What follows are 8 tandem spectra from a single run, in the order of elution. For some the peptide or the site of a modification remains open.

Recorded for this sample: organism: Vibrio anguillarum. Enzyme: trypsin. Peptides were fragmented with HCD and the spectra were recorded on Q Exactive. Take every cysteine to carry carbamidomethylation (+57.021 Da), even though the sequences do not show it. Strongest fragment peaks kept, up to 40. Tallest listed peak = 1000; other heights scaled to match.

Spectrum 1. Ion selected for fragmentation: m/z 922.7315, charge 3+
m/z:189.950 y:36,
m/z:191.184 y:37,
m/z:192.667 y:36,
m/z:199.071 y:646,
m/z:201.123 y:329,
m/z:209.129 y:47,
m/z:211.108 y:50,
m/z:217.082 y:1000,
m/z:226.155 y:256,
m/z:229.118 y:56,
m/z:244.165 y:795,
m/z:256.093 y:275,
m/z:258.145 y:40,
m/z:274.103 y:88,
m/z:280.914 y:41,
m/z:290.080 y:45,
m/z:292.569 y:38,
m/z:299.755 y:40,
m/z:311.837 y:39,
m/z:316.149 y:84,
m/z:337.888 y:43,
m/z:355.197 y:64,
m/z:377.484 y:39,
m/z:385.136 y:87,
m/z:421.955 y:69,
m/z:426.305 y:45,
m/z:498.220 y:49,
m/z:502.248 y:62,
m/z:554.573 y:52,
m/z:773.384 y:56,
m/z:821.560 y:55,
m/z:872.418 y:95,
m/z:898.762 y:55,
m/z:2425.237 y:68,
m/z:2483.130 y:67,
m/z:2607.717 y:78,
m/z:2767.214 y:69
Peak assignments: 244.165: y2; 256.093: b3-H2O; 226.155: y2-H2O; 872.418: y7; 274.103: b3; 385.136: b4-H2O; 316.149: internal-SEV; 355.197: y3-H2O; 502.248: y4
Proposed sequence: GESEVTCSTNGQWSHSFPICEEPK [0.60] or another sequence or form [0.40]

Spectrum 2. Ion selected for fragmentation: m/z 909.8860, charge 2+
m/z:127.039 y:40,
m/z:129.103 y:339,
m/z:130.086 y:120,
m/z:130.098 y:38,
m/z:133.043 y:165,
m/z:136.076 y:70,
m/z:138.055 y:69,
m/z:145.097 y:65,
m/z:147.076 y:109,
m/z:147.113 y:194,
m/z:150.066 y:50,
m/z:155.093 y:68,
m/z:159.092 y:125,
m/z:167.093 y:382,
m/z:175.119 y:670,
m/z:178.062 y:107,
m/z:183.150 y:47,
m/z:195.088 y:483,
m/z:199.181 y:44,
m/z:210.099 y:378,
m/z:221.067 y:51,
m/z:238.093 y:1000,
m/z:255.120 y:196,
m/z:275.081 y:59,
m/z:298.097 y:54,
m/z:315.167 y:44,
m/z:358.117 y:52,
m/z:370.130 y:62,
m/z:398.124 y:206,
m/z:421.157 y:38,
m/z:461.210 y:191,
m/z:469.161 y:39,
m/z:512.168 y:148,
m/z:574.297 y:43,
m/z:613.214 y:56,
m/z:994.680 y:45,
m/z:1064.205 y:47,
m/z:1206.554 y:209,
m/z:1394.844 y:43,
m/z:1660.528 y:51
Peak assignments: 238.093: b2; 175.119: y1; 210.099: a2; 1206.554: y10; 398.124: b3; 461.210: y4; 133.043: immonium C(cam); 512.168: b4; 159.092: immonium W; 136.076: immonium Y; 370.130: a3; 275.081: internal-CN; 613.214: b5; 298.097: internal-HC; 574.297: y5
Proposed sequence: [+43.0058]-GHCNTPGEYWLGNDR [0.70] or another sequence or form [0.30]

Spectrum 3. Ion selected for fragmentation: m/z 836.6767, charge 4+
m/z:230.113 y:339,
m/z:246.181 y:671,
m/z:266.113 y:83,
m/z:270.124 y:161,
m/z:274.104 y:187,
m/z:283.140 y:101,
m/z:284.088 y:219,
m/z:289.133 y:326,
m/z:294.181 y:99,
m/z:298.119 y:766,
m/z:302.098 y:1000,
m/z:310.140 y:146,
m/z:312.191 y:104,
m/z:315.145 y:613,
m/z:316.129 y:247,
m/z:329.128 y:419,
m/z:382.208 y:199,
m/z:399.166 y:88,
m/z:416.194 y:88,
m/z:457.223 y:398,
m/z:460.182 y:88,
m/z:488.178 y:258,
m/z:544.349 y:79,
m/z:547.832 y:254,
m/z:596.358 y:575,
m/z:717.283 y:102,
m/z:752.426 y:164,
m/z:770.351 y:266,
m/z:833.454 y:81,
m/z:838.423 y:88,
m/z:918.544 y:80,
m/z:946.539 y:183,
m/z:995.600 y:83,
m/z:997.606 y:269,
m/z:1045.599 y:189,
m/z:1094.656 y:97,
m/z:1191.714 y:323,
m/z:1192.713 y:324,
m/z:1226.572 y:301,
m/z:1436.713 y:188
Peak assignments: 302.098: b3; 246.181: y2; 596.358: y11 2+; 329.128: internal-PAC; 457.223: internal-PACK; 1192.713: y11 M+1; 1191.714: y11; 997.606: y9; 488.178: b4; 547.832: y10 2+; 284.088: b3-H2O; 382.208: internal-PQGV; 274.104: a3; 310.140: internal-DPP; 312.191: internal-TPL; 717.283: b6; 283.140: internal-PQG; 294.181: internal-TPL-H2O; 1094.656: y10; 416.194: internal-WQT; 460.182: a4; 544.349: y5
Proposed sequence: DGEWQTPLPACKPQGVICDPPPKVENAIVK [0.90]
PTMs: only the fixed ones
Elemental formula: C148H235N39O45S2
Order not fixed by the main ion series: D1-E3, Q5-T6, P7-D19, P22-E25, N26-I28, V29-K30

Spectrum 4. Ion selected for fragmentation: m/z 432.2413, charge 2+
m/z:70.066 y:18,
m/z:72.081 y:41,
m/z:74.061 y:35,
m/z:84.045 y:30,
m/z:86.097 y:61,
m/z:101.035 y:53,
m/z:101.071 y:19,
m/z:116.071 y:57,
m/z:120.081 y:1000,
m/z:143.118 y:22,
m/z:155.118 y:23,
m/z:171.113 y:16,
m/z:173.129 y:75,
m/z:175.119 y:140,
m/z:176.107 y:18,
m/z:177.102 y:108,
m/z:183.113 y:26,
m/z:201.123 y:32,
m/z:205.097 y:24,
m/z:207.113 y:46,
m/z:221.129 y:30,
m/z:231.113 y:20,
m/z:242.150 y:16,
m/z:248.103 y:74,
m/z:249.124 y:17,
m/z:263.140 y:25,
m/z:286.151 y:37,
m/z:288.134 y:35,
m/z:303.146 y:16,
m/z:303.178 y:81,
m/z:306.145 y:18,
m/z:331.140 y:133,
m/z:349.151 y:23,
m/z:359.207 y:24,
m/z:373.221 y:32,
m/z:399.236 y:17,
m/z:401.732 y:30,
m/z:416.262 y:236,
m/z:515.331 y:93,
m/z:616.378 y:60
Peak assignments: 120.081: immonium F; 416.262: y3; 175.119: y1; 331.140: b3-H2O; 515.331: y4; 303.178: y2; 173.129: internal-TV-CO; 248.103: b2; 86.097: immonium L/I; 616.378: y5; 101.035: b1; 72.081: immonium V; 286.151: y2-NH3; 74.061: immonium T; 201.123: internal-TV; 373.221: y6-H2O 2+; 84.045: immonium Q-NH3; 221.129: internal-FT-CO; 183.113: internal-TV-H2O; 349.151: b3; 231.113: internal-FT-H2O; 101.071: immonium Q; 249.124: internal-FT; 399.236: y3-NH3; 242.150: internal-LQ
Proposed sequence: [+43.0058]-GFTVLQR [0.85] or another sequence or form [0.15]
PTMs: carbamylation on the N-terminus
Elemental formula: C38H62N12O11
Order not fixed by the main ion series: none

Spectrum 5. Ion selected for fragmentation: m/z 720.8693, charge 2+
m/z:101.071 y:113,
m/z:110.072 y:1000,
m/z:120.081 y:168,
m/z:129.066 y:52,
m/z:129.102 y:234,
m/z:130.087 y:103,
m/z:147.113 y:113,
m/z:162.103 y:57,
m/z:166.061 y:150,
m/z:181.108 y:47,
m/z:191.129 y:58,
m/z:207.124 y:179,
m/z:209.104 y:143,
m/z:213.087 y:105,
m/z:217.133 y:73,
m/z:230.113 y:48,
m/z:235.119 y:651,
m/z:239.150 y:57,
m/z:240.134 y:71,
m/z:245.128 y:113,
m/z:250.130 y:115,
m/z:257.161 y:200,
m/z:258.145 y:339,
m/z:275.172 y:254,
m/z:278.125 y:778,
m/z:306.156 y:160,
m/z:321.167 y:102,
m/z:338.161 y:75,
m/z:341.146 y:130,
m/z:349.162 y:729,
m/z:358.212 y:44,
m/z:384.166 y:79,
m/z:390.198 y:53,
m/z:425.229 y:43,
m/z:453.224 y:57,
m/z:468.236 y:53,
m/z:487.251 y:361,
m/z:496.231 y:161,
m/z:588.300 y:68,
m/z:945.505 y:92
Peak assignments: 110.072: immonium H; 278.125: b2; 349.162: b3; 487.251: y4; 258.145: y2-NH3; 275.172: y2; 129.102: y1-H2O; 257.161: y2-H2O; 120.081: immonium F; 496.231: b4; 209.104: internal-HA; 341.146: internal-PDQ; 250.130: a2; 101.071: immonium Q; 245.128: internal-FP; 147.113: y1; 213.087: internal-PD; 130.087: y1-NH3; 321.167: a3; 945.505: y8; 217.133: internal-FP-CO; 588.300: y5; 453.224: internal-HAFP; 390.198: y3; 468.236: a4; 181.108: internal-HA-CO; 358.212: internal-PFL
Proposed sequence: [+43.0058]-PHAFPFLTPDQK [0.85] or another sequence or form [0.15]
PTMs: carbamylation on the N-terminus
Elemental formula: C68H97N17O18
Order not fixed by the main ion series: P1-H2, P5-L7

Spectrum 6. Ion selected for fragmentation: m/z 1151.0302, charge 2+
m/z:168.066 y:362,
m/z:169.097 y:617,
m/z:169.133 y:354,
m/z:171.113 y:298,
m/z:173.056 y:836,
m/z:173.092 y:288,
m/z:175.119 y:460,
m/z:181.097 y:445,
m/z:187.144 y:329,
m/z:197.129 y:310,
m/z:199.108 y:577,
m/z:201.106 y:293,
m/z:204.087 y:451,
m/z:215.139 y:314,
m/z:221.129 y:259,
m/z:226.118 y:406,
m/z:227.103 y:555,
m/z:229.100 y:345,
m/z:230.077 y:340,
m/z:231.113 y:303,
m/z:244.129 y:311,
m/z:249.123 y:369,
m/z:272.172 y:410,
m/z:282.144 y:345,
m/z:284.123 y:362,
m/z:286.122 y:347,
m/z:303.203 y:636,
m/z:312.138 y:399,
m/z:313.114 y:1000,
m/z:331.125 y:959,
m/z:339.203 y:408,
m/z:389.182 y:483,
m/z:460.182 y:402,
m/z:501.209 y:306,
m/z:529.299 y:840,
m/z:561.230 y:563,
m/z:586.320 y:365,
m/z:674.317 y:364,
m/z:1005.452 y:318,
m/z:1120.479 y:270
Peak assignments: 313.114: b3-H2O; 331.125: b3; 529.299: y5; 173.056: b1; 303.203: y3; 561.230: b5-H2O; 460.182: b4-H2O; 586.320: y6; 674.317: y13 2+; 284.123: internal-GPE; 230.077: b2; 1005.452: y10; 1120.479: y11
Proposed sequence: [+43.0058]-EGTFTLFDKVDAGMCGPEGVK [0.40] or another sequence or form [0.60]

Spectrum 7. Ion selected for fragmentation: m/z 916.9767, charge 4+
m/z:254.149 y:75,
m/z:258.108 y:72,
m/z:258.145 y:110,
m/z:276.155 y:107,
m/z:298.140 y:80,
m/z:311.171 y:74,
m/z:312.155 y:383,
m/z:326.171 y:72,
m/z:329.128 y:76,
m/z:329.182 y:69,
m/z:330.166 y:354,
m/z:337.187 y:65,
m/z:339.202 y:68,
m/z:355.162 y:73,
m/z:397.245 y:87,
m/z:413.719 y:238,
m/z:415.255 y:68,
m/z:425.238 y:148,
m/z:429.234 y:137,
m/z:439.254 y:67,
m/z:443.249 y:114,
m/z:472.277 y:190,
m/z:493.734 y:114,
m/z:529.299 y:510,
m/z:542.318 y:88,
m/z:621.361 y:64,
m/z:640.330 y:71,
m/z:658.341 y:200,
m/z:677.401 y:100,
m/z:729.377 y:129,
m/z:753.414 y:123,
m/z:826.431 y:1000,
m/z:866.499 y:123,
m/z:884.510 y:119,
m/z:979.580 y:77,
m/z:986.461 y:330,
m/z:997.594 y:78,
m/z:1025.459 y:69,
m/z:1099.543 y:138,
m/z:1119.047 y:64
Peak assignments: 826.431: y8; 529.299: y5; 312.155: b3-H2O; 330.166: b3; 986.461: y9; 413.719: y8 2+; 658.341: y6; 472.277: y4; 425.238: b4-H2O; 1099.543: y10; 429.234: internal-DTIV; 729.377: y7; 866.499: b8-H2O; 753.414: b7-H2O; 884.510: b8; 493.734: y9 2+; 443.249: b4; 258.145: y2-H2O; 276.155: y2; 542.318: b5; 298.140: internal-PAE; 997.594: b9; 979.580: b9-H2O; 329.128: internal-CPA; 254.149: internal-GPV; 311.171: internal-VQT-H2O; 355.162: internal-PAEG; 326.171: internal-PVE; 258.108: internal-QE; 640.330: y6-H2O; 329.182: internal-VQT; 415.255: a4; 1119.047: y21 2+
Proposed sequence: IDTIVQTLLVEAEGTQETVSHNALLCPAEGPVEK via the M+3 peak [0.90]
PTMs: only the fixed ones
Elemental formula: C158H261N41O56S
Order not fixed by the main ion series: I1-T3, Q6-L8, V10-E13, G14-L24, P31-V32, E33-K34

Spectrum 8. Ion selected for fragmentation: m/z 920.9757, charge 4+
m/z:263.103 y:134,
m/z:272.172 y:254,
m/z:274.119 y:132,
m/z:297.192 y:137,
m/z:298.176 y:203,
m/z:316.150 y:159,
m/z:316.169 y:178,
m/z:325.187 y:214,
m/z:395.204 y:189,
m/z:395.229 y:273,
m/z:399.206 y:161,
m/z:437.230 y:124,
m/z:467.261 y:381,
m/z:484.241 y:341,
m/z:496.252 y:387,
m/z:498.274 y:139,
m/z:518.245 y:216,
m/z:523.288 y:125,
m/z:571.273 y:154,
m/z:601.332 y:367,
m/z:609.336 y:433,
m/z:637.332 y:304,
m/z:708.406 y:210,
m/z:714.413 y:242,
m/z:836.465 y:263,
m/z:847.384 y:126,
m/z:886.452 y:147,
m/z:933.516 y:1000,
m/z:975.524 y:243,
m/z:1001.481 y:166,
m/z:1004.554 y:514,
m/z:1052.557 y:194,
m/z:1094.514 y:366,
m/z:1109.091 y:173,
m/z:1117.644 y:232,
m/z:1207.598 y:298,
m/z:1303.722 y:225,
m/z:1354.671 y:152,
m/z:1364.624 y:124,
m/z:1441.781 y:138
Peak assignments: 933.516: y9; 1004.554: y10; 609.336: y5; 496.252: y4; 467.261: y9 2+; 601.332: y16 3+; 484.241: internal-PTGLD; 836.465: y8; 1117.644: y11; 1303.722: y12; 518.245: b5; 325.187: internal-PGAV; 708.406: y6; 298.176: b3-H2O; 1052.557: y19 2+; 395.204: y3; 1109.091: y20 2+; 1001.481: b10; 316.150: internal-LDS; 886.452: b9; 263.103: internal-DF; 437.230: internal-IHW; 1364.624: b13
Proposed sequence: TTLDSPTGLDFTDVLTNSFTIHWLAPGAVITGYR via the M+1 peak [0.90]
PTMs: none
Elemental formula: C168H255N41O52
Order not fixed by the main ion series: T1-S5, P6-L9, F11-D13, T16-S18, F19-H22, G27-A28, G32-R34